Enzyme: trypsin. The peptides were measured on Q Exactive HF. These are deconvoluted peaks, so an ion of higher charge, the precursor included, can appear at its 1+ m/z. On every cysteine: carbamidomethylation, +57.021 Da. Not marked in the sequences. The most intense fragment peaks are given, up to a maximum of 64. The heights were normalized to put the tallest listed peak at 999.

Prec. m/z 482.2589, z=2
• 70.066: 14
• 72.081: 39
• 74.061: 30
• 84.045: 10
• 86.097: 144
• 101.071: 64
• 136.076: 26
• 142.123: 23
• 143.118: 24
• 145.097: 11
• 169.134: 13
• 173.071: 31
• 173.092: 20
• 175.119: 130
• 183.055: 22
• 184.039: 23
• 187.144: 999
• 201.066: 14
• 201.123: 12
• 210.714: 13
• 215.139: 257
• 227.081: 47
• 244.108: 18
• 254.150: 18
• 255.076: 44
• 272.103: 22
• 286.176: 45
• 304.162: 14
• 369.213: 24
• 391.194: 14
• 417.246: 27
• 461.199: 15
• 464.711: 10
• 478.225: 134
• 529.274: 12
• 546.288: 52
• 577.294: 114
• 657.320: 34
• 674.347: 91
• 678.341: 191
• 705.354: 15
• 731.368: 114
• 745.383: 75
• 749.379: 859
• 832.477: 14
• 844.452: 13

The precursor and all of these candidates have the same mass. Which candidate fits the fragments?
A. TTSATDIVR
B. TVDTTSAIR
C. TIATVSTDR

C, that is, TIATVSTDR. In terms of matched b and y ions, the counts are 1 for A, 2 for B and 8 for C.

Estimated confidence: 0.99
Peak assignments:
ion	m/z
imm V	72.081
a(1)	74.061
imm L/I	86.097
int(AT-CO)	145.097
int(AT)	173.092
y(1)	175.119
a(2)	187.144
int(TV)	201.123
b(2)	215.139
b(3)	286.176
b(4)-H2O	369.213
y(3)	391.194
y(4)-NH3	461.199
y(4)	478.225
y(5)	577.294
y(6)	678.341
y(7)-H2O	731.368
y(7)	749.379
y(8)-H2O	844.452